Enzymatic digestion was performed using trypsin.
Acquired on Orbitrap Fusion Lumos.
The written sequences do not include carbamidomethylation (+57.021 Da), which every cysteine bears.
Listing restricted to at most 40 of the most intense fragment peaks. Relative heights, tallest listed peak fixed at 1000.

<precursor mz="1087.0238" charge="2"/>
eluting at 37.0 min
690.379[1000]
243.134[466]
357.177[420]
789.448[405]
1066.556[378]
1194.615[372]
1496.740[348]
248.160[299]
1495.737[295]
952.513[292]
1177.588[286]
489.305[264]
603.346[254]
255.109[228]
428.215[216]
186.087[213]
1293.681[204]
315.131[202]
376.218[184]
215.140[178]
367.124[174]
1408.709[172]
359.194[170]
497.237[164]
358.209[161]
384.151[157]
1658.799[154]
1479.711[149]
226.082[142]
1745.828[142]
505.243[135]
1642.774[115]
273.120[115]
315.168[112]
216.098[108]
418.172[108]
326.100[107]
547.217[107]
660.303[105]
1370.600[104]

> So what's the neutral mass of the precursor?
The calculation (m/z − 1.00728) × 2 returns 2172.033 Da.

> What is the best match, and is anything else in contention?
IENASYSDVQNYVSNLQTK
Match confidence: secure

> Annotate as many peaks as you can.
186.087 (int(NA)), 215.140 (a2), 243.134 (b2), 248.160 (y2), 255.109 (int(NAS-H2O)), 273.120 (int(NAS)), 315.131 (int(ENA)), 315.168 (int(SNL)), 357.177 (b3), 358.209 (y3-H2O), 359.194 (y3-NH3), 376.218 (y3), 428.215 (b4), 489.305 (y4), 497.237 (b5-H2O), 505.243 (int(VQNY)), 603.346 (y5), 660.303 (b6-H2O), 690.379 (y6), 789.448 (y7), 952.513 (y8), 1066.556 (y9), 1177.588 (y10-NH3), 1194.615 (y10), 1293.681 (y11), 1408.709 (y12), 1495.737 (y13), 1496.740 (y13 isotope), 1658.799 (y14), 1745.828 (y15)